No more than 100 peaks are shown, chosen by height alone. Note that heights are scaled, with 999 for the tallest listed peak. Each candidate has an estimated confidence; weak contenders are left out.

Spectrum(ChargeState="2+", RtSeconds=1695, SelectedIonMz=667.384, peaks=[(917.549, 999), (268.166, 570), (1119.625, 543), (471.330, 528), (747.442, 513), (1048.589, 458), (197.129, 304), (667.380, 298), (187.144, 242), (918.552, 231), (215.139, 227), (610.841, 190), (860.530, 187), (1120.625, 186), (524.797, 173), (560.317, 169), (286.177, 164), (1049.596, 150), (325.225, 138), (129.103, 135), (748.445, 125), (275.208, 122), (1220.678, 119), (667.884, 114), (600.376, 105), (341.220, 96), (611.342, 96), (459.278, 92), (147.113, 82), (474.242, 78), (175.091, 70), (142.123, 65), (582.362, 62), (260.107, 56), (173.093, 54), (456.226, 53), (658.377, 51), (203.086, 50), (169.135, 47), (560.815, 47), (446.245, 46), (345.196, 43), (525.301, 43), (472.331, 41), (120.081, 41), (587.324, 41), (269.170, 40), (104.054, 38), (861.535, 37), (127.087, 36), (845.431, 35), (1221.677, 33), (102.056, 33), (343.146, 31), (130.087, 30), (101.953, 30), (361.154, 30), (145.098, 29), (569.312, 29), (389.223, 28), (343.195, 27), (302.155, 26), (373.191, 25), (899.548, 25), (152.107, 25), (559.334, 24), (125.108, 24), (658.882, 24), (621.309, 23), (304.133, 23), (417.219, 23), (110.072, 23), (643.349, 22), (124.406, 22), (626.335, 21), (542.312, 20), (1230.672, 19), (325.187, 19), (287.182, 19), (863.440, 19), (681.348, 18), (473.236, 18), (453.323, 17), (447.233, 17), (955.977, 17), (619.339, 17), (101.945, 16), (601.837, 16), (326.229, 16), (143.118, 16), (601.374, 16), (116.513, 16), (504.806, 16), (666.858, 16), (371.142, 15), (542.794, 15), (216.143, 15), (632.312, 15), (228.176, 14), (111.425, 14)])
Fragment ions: E immonium = 102.056, M immonium = 104.054, F immonium = 120.081, y1-H2O = 129.103, y1-NH3 = 130.087, int(TA-CO) = 145.098, y1 = 147.113, int(TA) = 173.093, int(AM-CO) = 175.091, a2 = 187.144, b2-H2O = 197.129, int(AM) = 203.086, b2 = 215.139, b2 isotope = 216.143, int(AMG) = 260.107, b3-H2O = 268.166, b3-H2O isotope = 269.170, y2 = 275.208, b3 = 286.177, b3 isotope = 287.182, int(MGI) = 302.155, int(TAM) = 304.133, int(PVK) = 325.225, int(PVK) isotope = 326.229, int(TAMG) = 361.154, int(AMGI) = 373.191, a4 = 389.223, b4 = 417.219, a5 = 446.245, y4-H2O = 453.323, b5-H2O = 456.226, y8++ = 459.278, y4 = 471.330, y4 isotope = 472.331, b5 = 474.242, y9++ = 524.797, y9++ isotope = 525.301, y10++ = 560.317, y10++ isotope = 560.815, b6-H2O = 569.312, y5-H2O = 582.362, b6 = 587.324, y5 = 600.376, y5 isotope = 601.374, y11-H2O++ = 601.837, y11++ = 610.841, y11++ isotope = 611.342, prec-H2O++ = 658.377, prec-H2O++ isotope = 658.882, prec++ = 667.380, prec++ isotope = 667.884, y6 = 747.442, y6 isotope = 748.445, b8-H2O = 845.431, y7 = 860.530, y7 isotope = 861.535, b8 = 863.440, y8 = 917.549, y8 isotope = 918.552, y9 = 1048.589, y9 isotope = 1049.596, y10 = 1119.625, y10 isotope = 1120.625, y11 = 1220.678, y11 isotope = 1221.677
Potential peptides: {"LTAMGIFEPVKK": 0.99}
Modifications: none
Chemical formula: C62H104N14O16S
Calculated monoisotopic mass: 1332.7475 Da
Bonds covered: 10 of 11
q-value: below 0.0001
Protein: Translation initiation factor 5A (eif5a, Q6LYN8)
Protein's organism: Methanococcus maripaludis
Residues the ladder does not order: P9-V10

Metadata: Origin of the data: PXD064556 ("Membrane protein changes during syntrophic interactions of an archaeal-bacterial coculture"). Organisms in this study: Nitratidesulfovibrio vulgaris str. Hildenborough and Methanococcus maripaludis S2. Recorded for this sample: treatment: monoculture; material: whole cells; medium: CCMA medium, anaerobic, 37 °C; time: stationary phase. Enzyme: trypsin. These are HCD spectra acquired on Orbitrap Exploris 480.